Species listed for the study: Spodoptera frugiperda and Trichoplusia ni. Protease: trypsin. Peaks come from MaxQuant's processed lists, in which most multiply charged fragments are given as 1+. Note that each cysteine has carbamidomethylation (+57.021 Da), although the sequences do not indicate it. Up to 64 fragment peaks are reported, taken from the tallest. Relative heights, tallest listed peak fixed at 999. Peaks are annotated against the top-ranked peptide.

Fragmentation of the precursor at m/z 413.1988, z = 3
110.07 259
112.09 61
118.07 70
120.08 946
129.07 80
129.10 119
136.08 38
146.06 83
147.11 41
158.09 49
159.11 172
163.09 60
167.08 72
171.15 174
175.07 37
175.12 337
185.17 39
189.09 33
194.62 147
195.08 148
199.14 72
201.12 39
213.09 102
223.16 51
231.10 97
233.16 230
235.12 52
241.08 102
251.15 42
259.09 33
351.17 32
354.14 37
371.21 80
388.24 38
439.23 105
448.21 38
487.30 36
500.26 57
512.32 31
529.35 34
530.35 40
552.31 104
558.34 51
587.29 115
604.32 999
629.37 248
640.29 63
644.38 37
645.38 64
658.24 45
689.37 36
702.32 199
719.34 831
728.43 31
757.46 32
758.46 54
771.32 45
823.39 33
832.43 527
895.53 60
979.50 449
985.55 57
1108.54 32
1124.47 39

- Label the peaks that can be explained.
  y1: 175.12
y3: 388.24
y3^2+: 194.62
y5: 604.32
y6: 719.34
y7: 832.43
y8: 979.50
y9: 1108.54
b2: 259.09
y1-NH3: 158.09
y3-NH3: 371.21
y4-NH3: 500.26
y5-NH3: 587.29
y6-NH3: 702.32
y6-H2O^2+: 351.17
b2-H2O: 241.08
a2: 231.10
immonium R-NH3: 112.09
immonium F: 120.08

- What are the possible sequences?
  EEFIDSEGRR, 0.99

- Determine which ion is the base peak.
  Ion: y5. m/z: 604.32. Corresponds to the last 5 residues (SEGRR), charge 1+.